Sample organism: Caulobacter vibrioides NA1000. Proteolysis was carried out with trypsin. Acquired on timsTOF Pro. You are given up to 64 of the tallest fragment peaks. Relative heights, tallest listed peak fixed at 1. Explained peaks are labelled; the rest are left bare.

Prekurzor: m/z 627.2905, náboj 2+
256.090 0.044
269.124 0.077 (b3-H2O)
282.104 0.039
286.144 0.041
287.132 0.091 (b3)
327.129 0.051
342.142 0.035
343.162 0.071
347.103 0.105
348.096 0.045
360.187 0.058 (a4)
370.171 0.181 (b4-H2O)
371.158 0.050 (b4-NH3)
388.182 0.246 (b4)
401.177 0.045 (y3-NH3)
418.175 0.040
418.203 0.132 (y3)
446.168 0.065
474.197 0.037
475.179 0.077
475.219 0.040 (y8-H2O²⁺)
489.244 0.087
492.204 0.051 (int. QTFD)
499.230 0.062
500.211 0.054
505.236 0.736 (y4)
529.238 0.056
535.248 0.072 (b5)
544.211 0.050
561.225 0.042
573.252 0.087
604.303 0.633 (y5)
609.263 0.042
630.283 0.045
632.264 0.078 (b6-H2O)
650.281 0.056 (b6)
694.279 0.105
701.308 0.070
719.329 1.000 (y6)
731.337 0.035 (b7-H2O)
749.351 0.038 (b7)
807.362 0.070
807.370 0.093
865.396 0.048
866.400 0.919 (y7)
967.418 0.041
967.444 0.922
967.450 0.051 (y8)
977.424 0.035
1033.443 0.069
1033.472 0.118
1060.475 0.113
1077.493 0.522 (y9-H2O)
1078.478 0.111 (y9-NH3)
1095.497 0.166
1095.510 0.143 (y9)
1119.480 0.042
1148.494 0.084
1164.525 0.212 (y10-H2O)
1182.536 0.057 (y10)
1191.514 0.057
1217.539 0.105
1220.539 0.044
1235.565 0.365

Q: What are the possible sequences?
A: ASQTFDVSNER
Posterior probability: 0.99
Probably co-isolated: DC(cam)AVIAEM(ox)DGR (2+), giving 347.103 b3, 446.168 b4, 694.279 y6, 807.362 y7